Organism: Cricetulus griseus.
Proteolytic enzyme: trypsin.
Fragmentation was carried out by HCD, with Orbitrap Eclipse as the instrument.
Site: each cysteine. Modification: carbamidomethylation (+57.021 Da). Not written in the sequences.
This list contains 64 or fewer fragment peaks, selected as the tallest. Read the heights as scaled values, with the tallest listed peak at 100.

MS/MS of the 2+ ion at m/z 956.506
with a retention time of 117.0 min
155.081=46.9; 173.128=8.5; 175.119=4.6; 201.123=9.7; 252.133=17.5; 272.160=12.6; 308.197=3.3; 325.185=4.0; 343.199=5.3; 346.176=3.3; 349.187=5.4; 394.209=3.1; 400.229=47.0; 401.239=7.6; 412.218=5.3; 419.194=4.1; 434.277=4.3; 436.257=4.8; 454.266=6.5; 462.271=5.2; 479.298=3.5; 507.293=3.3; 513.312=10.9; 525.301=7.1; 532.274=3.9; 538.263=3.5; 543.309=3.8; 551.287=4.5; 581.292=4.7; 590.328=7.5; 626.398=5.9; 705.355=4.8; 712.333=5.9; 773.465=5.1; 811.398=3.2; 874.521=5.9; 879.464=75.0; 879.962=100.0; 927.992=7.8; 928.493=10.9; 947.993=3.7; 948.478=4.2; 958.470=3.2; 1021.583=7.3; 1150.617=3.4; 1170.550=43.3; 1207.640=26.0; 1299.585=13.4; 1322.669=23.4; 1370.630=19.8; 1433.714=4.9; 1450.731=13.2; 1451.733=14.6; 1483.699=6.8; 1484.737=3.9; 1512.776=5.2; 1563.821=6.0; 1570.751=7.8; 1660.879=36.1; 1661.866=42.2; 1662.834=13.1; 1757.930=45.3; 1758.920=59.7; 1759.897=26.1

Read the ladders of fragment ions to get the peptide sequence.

At charge 2+, a precursor m/z of 956.506 gives a neutral mass of 1910.997 Da.

Take water plus a proton (19.018) as the start and read the y series from the C-terminus:
y1 175.119: +156.101 = R
y? 400.229: +225.110 = possibly P + Q (order not shown)
y? 513.312: +113.083 = L/I
y? 626.398: +113.086 = L/I
y? 773.465: +147.067 = F
y? 874.521: +101.056 = T
y? 1021.583: +147.062 = F
y? 1150.617: +129.034 = E
y? 1207.640: +57.023 = G
y? 1322.669: +115.029 = D
y? 1450.731: +128.062 = Q
y? 1563.821: +113.090 = L/I
y? 1660.879: +97.058 = P
y? 1757.930: +97.051 = P
Gap between the last y ion and the whole peptide (MH+): 154.07 = possibly G + P (order not shown)

b-ion ladder, read starting at the N-terminus, from a single proton (1.007):
b2 155.081: +154.074 = possibly G + P (order not shown)
b3 252.133: +97.052 = P
b4 349.187: +97.054 = P
b5 462.271: +113.084 = L/I
b6 590.328: +128.057 = Q
b7 705.355: +115.027 = D
b? 1512.776: +807.421 = a gap of unknown composition

Reading, N- to C-terminus: [154.074 Da]PPLQDGEFTFLL[225.110 Da]R (unresolved stretches are given as masses). I and L are not distinguished.

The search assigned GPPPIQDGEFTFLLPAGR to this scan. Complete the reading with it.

GP weighs 154.074, for the gap of 154.074.
PAG weighs 225.111, for the gap of 225.110.
Calculated mass 1910.989 Da; observed 1910.997 Da.

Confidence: good, 90%
Annotated peaks: [(175.119, "y1"), (400.229, "y4"), (513.312, "y5"), (626.398, "y6"), (773.465, "y7"), (874.521, "y8"), (1021.583, "y9"), (1150.617, "y10"), (1207.640, "y11"), (1322.669, "y12"), (1450.731, "y13"), (1563.821, "y14"), (1660.879, "y15"), (1757.930, "y16"), (879.464, "y16 2+"), (927.992, "y17 2+"), (155.081, "b2"), (252.133, "b3"), (349.187, "b4"), (462.271, "b5"), (590.328, "b6"), (705.355, "b7"), (1512.776, "b14"), (1433.714, "y13-NH3"), (1662.834, "b16-H2O"), (434.277, "a5"), (947.993, "p-NH3 2+"), (308.197, "int. PPI"), (436.257, "int. PPIQ"), (879.962, "y16 2+ 13C"), (928.493, "y17 2+ 13C"), (1451.733, "y13 13C"), (1758.920, "y16 13C")]